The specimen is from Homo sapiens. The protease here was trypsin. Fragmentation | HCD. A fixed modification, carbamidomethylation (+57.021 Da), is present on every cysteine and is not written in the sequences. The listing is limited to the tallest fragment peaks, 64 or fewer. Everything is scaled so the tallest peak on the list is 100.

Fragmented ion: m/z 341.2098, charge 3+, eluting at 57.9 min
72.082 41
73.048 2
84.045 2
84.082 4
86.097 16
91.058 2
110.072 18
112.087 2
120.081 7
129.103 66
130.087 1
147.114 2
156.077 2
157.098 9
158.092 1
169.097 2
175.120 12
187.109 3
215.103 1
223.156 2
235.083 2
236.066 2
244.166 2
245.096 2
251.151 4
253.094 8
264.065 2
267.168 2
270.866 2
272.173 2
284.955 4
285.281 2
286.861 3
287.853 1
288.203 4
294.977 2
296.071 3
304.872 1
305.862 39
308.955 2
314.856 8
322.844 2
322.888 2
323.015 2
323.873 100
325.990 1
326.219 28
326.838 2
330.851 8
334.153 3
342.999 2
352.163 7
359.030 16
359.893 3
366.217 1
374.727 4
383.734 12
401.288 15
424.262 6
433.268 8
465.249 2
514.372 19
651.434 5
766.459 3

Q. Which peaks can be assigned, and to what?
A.
mz,ion
72.082,imm(V)
86.097,imm(L/I)
110.072,imm(H)
112.087,imm(R-NH3)
129.103,a2
157.098,b2
158.092,y1-NH3
175.120,y1
187.109,internal VD-CO
215.103,internal VD
223.156,internal HL-CO
251.151,internal HL
253.094,internal DH
288.203,y2
326.219,y5²⁺
352.163,internal VDH
374.727,y6-H2O²⁺
383.734,y6²⁺
401.288,y3
433.268,y7²⁺
465.249,internal VDHL
514.372,y4
651.434,y5
766.459,y6

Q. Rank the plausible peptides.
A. GVVDHLLLR
Est. probability: 99%